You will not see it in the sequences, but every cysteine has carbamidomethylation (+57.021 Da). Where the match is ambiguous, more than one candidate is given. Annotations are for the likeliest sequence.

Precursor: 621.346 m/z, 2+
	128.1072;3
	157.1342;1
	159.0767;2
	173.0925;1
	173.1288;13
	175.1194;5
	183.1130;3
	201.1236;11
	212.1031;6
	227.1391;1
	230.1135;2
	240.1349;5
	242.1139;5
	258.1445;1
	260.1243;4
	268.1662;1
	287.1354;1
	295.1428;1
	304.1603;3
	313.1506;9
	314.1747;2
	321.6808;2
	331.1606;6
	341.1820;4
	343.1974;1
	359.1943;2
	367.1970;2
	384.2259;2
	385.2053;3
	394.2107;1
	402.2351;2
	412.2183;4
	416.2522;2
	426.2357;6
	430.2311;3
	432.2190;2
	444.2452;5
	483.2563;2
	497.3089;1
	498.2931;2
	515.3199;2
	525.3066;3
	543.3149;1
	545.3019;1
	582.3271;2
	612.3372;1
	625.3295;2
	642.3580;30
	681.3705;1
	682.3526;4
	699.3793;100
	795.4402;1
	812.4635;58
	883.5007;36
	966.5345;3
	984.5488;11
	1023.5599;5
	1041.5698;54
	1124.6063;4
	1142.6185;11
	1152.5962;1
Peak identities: {"internal-TG": 159.0767, "internal-TA": 173.0925, "a2": 173.1288, "y1": 175.1194, "b2-H2O": 183.1130, "b2": 201.1236, "internal-GTA-H2O": 212.1031, "internal-GTA": 230.1135, "b3-H2O": 240.1349, "internal-TGT-H2O": 242.1139, "b3": 258.1445, "internal-TGT": 260.1243, "internal-LGP": 268.1662, "y2-NH3": 287.1354, "y2": 304.1603, "internal-TGTA": 331.1606, "b4-H2O": 341.1820, "internal-GTAL": 343.1974, "b4": 359.1943, "a5": 402.2351, "b5-H2O": 412.2183, "b5": 430.2311, "y3": 432.2190, "a6": 515.3199, "b6-H2O": 525.3066, "b6": 543.3149, "y4": 545.3019, "b7-H2O": 582.3271, "precursor-H2O++": 612.3372, "y5-NH3": 625.3295, "y5": 642.3580, "y6-H2O": 681.3705, "y6-NH3": 682.3526, "y6": 699.3793, "y7-NH3": 795.4402, "y7": 812.4635, "y8": 883.5007, "y9-H2O": 966.5345, "y9": 984.5488, "y10-H2O": 1023.5599, "y10": 1041.5698, "y11-H2O": 1124.6063, "y11": 1142.6185}
Shortlist:
1) VTGTALGPLQER (prob. 99%)
PTMs: none
Formula: C53H92N16O18
Calculated mass: 1240.6776 Da
Matched intensity: 90%
Backbone bonds with an ion: 11 of 11
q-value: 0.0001
From protein: Hemolin (LOC113502124, A0A7E5WF33)
Protein's organism: Trichoplusia ni
Order not fixed by the main ion series: none

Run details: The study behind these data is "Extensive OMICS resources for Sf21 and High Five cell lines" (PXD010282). The study's record names Spodoptera frugiperda and Trichoplusia ni. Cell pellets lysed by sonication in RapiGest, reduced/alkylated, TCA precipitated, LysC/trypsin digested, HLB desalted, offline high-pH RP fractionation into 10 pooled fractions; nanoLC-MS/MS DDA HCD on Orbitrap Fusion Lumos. Experimental condition: strain: High Five; material: cells; extract: tryptic peptides, high pH reversed-phase prefractionated; method: MaxQuant Andromeda peak list, HCD FTMS. The peptides result from digestion with trypsin. Charge deconvolution was applied to those fragments whose charge was readable.